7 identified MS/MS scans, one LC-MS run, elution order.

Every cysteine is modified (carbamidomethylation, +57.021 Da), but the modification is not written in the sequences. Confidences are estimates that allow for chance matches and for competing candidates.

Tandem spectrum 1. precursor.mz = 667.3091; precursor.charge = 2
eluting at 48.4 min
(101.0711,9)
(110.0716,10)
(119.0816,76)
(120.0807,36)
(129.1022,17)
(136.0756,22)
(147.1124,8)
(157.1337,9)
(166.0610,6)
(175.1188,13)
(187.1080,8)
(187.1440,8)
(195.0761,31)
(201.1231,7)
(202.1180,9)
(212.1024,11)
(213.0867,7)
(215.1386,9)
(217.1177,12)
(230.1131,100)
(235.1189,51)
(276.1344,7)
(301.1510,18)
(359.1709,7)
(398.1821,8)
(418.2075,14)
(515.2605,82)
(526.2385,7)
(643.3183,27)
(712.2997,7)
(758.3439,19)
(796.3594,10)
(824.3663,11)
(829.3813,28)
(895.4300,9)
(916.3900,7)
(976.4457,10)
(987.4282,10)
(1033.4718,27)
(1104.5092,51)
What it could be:
#1 TQAGFADGAPHYV (99%)
Formula: C60H84N16O19; Cleavages seen: 8 of 12; Taxon: Homo sapiens
Explained peaks:
b2	230.1131
y4	515.2605
internal PH	235.1189
y11	1104.5092
immonium F	120.0807
y8	829.3813
y10	1033.4718
y6	643.3183
immonium Y	136.0756
y7	758.3439
b3	301.1510
y3	418.2075
b2-H2O	212.1024
y9	976.4457
immonium H	110.0716
immonium Q	101.0711
a2	202.1180
internal PHY	398.1821
internal AGF	276.1344
b2-NH3	213.0867

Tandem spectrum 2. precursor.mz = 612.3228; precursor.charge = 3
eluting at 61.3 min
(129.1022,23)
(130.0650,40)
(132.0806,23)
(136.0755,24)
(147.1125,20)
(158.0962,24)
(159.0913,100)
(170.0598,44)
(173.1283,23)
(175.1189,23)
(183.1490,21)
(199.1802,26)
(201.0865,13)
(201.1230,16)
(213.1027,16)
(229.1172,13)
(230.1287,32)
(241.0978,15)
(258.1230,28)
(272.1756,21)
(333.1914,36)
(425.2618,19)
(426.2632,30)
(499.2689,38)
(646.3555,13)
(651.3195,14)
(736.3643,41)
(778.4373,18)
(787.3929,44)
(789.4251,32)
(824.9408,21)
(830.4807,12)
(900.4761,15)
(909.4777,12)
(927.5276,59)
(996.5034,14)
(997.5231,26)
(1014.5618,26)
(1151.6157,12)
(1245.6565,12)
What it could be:
#1 WAAGAGVAHSPPSTLVWK (90%)
Formula: C86H127N23O22; Cleavages seen: 8 of 17; Taxon: Homo sapiens
Explained peaks:
immonium W	159.0913
y8	927.5276
y9-NH3(2+)	499.2689
y2	333.1914
a2	230.1287
y16(2+)	789.4251
b2	258.1230
y9-NH3	997.5231
y9	1014.5618
y1-H2O	129.1022
y17(2+)	824.9408
y1	147.1125
y10	1151.6157
y7	830.4807

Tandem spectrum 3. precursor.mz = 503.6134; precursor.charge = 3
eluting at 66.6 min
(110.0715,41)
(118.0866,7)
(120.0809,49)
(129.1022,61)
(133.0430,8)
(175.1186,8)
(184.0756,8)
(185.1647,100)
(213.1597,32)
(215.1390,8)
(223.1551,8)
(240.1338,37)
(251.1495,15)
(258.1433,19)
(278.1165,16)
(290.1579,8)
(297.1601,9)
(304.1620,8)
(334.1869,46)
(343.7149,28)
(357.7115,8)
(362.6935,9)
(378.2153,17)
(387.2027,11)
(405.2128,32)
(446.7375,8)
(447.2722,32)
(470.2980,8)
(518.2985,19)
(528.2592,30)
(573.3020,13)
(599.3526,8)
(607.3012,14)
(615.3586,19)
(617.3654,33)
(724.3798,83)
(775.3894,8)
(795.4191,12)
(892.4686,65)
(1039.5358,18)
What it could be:
#1 VIEKFPAPVHICV (99%)
Formula: C71H113N17O17S; Cleavages seen: 8 of 12; Taxon: Homo sapiens
Explained peaks:
a2	185.1647
y6	724.3798
y8	892.4686
immonium F	120.0809
internal PVH	334.1869
immonium H	110.0715
internal EK-H2O	240.1338
b5	617.3654
b2	213.1597
internal PVHI	447.2722
internal EKF	405.2128
y4	528.2592
internal PAPVHI	615.3586
internal IEKF	518.2985
internal EK	258.1433
y9	1039.5358
y2	278.1165
internal HI	251.1495
internal PVHIC	607.3012
y7	795.4191
internal EKF-H2O	387.2027
y6(2+)	362.6935
immonium C(cam)	133.0430
y8(2+)	446.7375
b5-H2O	599.3526
internal HI-CO	223.1551
b4	470.2980
b6(2+)	357.7115
y1	118.0866

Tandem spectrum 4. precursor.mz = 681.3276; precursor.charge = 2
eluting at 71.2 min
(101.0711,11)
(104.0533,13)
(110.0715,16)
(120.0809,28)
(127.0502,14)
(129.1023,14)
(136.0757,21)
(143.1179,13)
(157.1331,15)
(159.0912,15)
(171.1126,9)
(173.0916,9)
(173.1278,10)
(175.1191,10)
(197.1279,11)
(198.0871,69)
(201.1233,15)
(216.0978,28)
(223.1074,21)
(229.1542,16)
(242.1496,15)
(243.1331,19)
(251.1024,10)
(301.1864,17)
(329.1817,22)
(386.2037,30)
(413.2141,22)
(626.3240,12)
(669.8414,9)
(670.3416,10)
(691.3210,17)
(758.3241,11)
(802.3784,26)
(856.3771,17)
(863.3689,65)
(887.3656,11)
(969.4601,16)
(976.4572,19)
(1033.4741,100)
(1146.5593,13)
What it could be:
#1 [Carbamyl]-TAIGIGDMFHEK (99%)
Formula: C59H92N16O19S; Cleavages seen: 7 of 11; Taxon: Homo sapiens
Explained peaks:
y9	1033.4741
b2-H2O	198.0871
y7	863.3689
b4	386.2037
immonium F	120.0809
b2	216.0978
b8	802.3784
b3	329.1817
y3	413.2141
y8	976.4572
a3	301.1864
y5	691.3210
immonium H	110.0715
internal AIG	242.1496
y1-H2O	129.1023
immonium M	104.0533
y10	1146.5593
internal IG-CO	143.1179
internal IG	171.1126

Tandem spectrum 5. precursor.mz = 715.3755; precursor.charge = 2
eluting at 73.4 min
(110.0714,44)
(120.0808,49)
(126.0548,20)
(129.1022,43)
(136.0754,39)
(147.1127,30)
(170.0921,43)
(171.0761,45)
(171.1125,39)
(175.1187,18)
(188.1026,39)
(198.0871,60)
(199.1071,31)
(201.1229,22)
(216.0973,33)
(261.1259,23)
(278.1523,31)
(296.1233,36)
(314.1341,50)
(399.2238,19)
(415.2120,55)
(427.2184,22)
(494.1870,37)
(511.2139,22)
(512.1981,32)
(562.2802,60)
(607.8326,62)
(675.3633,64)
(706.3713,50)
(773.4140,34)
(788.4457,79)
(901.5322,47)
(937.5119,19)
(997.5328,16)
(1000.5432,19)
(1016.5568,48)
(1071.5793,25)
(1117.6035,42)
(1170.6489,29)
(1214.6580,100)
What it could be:
#1 QSPTDILLFHMK (99%)
Formula: C65H104N16O18S; Cleavages seen: 10 of 11; Taxon: Homo sapiens
Explained peaks:
y10	1214.6580
y6	788.4457
y5	675.3633
y10(2+)	607.8326
y4	562.2802
b2-H2O	198.0871
y3	415.2120
prec-H2O(2+)	706.3713
internal PTD	314.1341
immonium F	120.0808
y8	1016.5568
y7	901.5322
immonium H	110.0714
y1-H2O	129.1022
y9	1117.6035
a2	188.1026
internal PT-CO	171.1125
b3-NH3	296.1233
b2	216.0973
b5-NH3	512.1981
internal PT	199.1071
y2	278.1523
y1	147.1127
y2-NH3	261.1259
b5-H2O	511.2139
internal PTDI	427.2184
b9-H2O	997.5328

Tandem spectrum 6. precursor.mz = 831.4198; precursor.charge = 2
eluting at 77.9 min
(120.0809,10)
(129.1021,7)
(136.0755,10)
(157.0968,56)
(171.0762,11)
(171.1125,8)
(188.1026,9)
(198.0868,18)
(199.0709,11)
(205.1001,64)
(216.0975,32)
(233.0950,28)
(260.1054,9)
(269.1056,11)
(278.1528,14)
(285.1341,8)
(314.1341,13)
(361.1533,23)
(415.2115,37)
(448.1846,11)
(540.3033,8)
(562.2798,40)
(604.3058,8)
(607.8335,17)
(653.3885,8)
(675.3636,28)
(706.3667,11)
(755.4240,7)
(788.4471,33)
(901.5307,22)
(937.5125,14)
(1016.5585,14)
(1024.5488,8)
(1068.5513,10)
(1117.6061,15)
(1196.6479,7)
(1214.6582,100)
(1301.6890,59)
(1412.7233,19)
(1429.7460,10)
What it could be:
#1 TMQSPTDILLFHMK (99%)
Formula: C74H120N18O21S2; Cleavages seen: 11 of 13; Taxon: Homo sapiens
Explained peaks:
y10	1214.6582
a2	205.1001
y11	1301.6890
y4	562.2798
y3	415.2115
y6	788.4471
internal QS	216.0975
y5	675.3636
b2	233.0950
b3	361.1533
y7	901.5307
y12-NH3	1412.7233
internal QS-H2O	198.0868
y10(2+)	607.8335
y9	1117.6061
y8	1016.5585
y2	278.1528
internal PTD	314.1341
internal HM	269.1056
y12-H2O(2+)	706.3667
b4	448.1846
y12	1429.7460
immonium F	120.0809
internal QS-CO	188.1026
internal MQ	260.1054
internal FH	285.1341
internal PTDILL	653.3885
internal PTDIL	540.3033
y10-H2O	1196.6479
y1-H2O	129.1021

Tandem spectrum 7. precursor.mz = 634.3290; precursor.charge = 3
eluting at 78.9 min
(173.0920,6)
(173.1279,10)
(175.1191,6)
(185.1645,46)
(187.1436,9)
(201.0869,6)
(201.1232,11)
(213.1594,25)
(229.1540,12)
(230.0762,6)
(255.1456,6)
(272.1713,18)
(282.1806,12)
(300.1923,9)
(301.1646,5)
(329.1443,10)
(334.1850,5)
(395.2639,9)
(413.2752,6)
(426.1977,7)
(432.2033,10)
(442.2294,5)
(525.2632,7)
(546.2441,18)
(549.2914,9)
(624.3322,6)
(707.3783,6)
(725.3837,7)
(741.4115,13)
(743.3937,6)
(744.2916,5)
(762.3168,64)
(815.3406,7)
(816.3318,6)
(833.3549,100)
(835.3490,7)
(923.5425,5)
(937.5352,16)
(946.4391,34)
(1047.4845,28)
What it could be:
#1 VLSIVNDLTIAESNCPR (99%)
Formula: C80H137N23O28S; Cleavages seen: 12 of 16; Taxon: Homo sapiens
Explained peaks:
y7	833.3549
y6	762.3168
a2	185.1645
y8	946.4391
y9	1047.4845
b2	213.1594
y2	272.1713
y4	546.2441
b9-H2O	937.5352
b7	741.4115
b3-H2O	282.1806
internal LS	201.1232
y3	432.2033
internal LS-CO	173.1279
internal VND	329.1443
b4-H2O	395.2639
b3	300.1923
y7-H2O	815.3406
internal AE	201.0869
internal AE-CO	173.0920
internal ND	230.0762
y2-NH3	255.1456
b4	413.2752
y1	175.1191
y7-NH3	816.3318
internal IVND	442.2294

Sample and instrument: Sample species: Homo sapiens. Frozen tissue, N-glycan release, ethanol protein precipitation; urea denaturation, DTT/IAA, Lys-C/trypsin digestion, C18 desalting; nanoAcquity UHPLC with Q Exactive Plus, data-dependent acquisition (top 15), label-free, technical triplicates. Sample details: material: lung tissue; clinical group: lung adenocarcinoma tumor; method: nanoLC-MS/MS, Q Exactive Plus, data-dependent, label-free. Dissociation method: HCD.